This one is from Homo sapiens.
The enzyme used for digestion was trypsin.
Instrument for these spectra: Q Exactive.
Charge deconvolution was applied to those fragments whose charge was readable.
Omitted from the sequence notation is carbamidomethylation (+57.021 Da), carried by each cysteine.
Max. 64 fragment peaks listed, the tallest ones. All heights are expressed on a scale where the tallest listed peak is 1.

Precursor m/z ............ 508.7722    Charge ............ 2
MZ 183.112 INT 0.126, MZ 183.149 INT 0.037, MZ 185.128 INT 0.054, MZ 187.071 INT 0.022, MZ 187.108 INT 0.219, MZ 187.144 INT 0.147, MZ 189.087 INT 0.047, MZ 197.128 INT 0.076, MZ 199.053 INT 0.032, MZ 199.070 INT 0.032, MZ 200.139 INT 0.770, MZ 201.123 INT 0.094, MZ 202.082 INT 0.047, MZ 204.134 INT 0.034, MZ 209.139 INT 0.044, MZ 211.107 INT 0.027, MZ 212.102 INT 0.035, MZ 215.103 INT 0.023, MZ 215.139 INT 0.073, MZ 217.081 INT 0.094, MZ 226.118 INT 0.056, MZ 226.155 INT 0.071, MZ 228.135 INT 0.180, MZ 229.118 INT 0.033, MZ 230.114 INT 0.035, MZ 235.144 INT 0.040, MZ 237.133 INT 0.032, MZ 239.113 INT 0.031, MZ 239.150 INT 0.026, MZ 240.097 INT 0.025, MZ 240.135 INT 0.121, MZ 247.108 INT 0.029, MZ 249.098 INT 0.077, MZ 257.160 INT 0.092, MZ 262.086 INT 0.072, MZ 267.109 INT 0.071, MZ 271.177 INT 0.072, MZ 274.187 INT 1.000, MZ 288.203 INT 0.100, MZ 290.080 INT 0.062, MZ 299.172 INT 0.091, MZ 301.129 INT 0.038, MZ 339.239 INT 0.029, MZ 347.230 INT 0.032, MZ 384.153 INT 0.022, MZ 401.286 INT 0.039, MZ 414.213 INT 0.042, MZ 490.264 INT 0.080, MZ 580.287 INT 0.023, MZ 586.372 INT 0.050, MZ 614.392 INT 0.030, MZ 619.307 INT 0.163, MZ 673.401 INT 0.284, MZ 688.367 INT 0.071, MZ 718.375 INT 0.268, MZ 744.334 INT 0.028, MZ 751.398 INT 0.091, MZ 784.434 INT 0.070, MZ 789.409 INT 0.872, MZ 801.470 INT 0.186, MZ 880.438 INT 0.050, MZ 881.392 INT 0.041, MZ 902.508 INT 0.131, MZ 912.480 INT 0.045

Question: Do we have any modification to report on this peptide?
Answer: No, there is none to report.

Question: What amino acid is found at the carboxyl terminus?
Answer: R, that is, arginine.

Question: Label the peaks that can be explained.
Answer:
274.187	y2
490.264	y4
619.307	y5
718.375	y6
789.409	y7
228.135	b2
299.172	b3
257.160	y2-NH3
211.107	b2-NH3
200.139	a2
271.177	a3
185.128	IA internal
187.108	DV-CO internal
189.087	TD-CO internal
199.070	TD-H2O internal
201.123	VE-CO internal
215.103	DV internal
217.081	TD internal
229.118	VE internal

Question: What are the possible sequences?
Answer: NIAVETDVR (confidence 0.99)

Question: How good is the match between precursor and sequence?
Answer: From the calculated m/z, 508.7722, an error of 0.0 ppm follows.

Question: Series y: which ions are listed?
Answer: y2, y4, y5, y6 and y7.

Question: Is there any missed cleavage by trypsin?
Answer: No, none.

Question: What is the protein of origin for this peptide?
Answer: Ashwin (C2orf49, Q9BVC5), residues 35 to 43.